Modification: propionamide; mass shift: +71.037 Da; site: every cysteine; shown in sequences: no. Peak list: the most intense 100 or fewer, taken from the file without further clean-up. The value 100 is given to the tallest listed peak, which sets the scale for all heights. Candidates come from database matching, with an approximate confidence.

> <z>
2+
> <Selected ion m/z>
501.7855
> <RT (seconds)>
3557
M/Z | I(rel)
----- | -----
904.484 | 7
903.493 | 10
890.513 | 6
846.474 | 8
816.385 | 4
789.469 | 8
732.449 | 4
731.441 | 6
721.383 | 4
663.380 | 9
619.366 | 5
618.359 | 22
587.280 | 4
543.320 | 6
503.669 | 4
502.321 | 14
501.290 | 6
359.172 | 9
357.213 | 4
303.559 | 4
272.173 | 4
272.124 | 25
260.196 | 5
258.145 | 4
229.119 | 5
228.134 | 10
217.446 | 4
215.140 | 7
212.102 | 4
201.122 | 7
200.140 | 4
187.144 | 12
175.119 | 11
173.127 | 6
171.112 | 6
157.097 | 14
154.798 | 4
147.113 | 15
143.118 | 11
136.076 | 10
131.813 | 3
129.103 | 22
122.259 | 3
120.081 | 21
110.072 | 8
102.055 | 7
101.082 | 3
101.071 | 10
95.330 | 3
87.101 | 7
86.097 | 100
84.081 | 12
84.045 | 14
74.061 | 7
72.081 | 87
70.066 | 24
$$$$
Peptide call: VGDLPNFIK
Match confidence: secure
PTMs: none
Formula: C47H75N11O13
Calculated monoisotopic mass: 1001.5546 Da
Error: +1.9 ppm
Share of listed intensity explained: 64%
From protein: Fibrocystin (PKHD1, E1BK86)
Precursor neutral mass: 1001.556 Da
Residues whose order the peaks leave open: P5-F7
Interpreted peaks: 70.066 is imm(P); 72.081 is imm(V); 84.081 is imm(K-NH3); 86.097 is imm(L/I); 87.101 is imm(L/I) iso1; 120.081 is imm(F); 129.103 is a2; 147.113 is y1; 157.097 is b2; 201.122 is int DL-CO; 212.102 is int PN; 229.119 is int DL; 260.196 is y2; 272.124 is b3; 359.172 is int PNF; 618.359 is y5; 619.366 is y5 iso1; 731.441 is y6; 732.449 is y6 iso1; 846.474 is y7; 903.493 is y8

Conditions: Source organism: Bos taurus. Experimental condition: strain: German Holstein; material: kidney cortex and medulla; medium: total mixed ration, 15% crude protein. The proteins underwent trypsin digestion. Mass spectrometer used: Q Exactive HF.